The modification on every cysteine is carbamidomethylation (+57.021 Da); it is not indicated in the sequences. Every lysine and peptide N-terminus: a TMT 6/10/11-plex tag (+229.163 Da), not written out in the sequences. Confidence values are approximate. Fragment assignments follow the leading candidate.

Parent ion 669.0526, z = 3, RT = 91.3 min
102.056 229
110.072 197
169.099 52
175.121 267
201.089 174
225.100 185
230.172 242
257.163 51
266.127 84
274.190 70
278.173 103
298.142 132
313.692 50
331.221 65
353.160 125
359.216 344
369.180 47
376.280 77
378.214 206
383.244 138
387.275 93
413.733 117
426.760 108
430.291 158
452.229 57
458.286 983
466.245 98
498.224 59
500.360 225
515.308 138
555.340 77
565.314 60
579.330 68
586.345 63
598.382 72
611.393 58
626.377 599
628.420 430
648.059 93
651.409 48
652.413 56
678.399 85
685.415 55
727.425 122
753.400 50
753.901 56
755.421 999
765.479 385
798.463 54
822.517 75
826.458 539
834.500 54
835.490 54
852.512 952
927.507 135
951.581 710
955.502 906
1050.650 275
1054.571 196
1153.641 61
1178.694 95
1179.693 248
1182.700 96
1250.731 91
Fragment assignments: 175.121 y1 +R, 274.190 y2 +V, 387.275 y3 +L, 500.360 y4 +L, 628.420 y5 +Q, 765.479 y6 +H, 383.244 y6++, 852.512 y7 +S, 426.760 y7++, 951.581 y8 +V, 1050.650 y9 +V, 1179.693 y10 +E, 1250.731 y11 +A, 359.216 b1 +E, 458.286 b2 +V, 555.340 b3 +P, 626.377 b4 +A, 755.421 b5 +E, 826.458 b6 +A, 955.502 b7 +E, 1054.571 b8 +V, 1153.641 b9 +V, 753.400 b12++ +SHQ, 257.163 y2-NH3, 611.393 y5-NH3, 834.500 y7-H2O, 835.490 y7-NH3, 331.221 a1, 430.291 a2, 598.382 a4, 727.425 a5, 798.463 a6, 927.507 a7, 169.099 PA internal, 201.089 AE internal, 225.100 SH internal, 266.127 HQ internal, 298.142 PAE internal, 353.160 SHQ internal, 369.180 PAEA internal, 452.229 VSHQ internal, 466.245 SHQL internal, 498.224 PAEAE internal, 102.056 immonium E, 110.072 immonium H, 230.172 whole tag, 753.901 b12++ iso1
Top hit: EVPAEAEVVSHQLLVR (prob. 0.99)
Precursor error: +7.6 ppm
Bonds covered: 15 of 15
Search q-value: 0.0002
Taxon: Desulfitobacterium hafniense

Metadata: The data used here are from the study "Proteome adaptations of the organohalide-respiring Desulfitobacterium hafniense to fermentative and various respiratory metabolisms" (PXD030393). Biological source: Desulfitobacterium hafniense DCB-2. Conditions of this sample: strain: DCB-2; material: cells; extract: OFF-Gel peptide fraction; fraction: 02. Proteolysis was carried out with trypsin. Run on Orbitrap Fusion Lumos, fragmented with HCD.